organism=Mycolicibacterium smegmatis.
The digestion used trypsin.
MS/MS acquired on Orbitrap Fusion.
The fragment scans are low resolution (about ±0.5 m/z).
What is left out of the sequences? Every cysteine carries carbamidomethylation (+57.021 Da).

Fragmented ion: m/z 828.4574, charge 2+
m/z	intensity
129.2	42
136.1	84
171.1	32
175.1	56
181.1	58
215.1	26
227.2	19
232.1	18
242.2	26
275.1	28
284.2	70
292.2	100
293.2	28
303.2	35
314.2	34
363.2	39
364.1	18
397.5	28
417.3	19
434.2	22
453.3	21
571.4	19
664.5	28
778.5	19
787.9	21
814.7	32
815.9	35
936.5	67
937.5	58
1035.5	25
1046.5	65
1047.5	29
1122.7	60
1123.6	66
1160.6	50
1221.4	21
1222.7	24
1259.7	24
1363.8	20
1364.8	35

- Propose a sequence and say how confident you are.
  AVLIVNPNATSTTAAGR
Estimated confidence: high, 99%
Lower-ranked matches: n/a

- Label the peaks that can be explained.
  y1 at 175.1, y2 at 232.1, y3 at 303.2, y11 at 1046.5, y12 at 1160.6, y13 at 1259.7, b2 at 171.1, b3 at 284.2, b4 at 397.5, y2-NH3 at 215.1, y11 isotope at 1047.5

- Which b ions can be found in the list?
  b2, b3 and b4.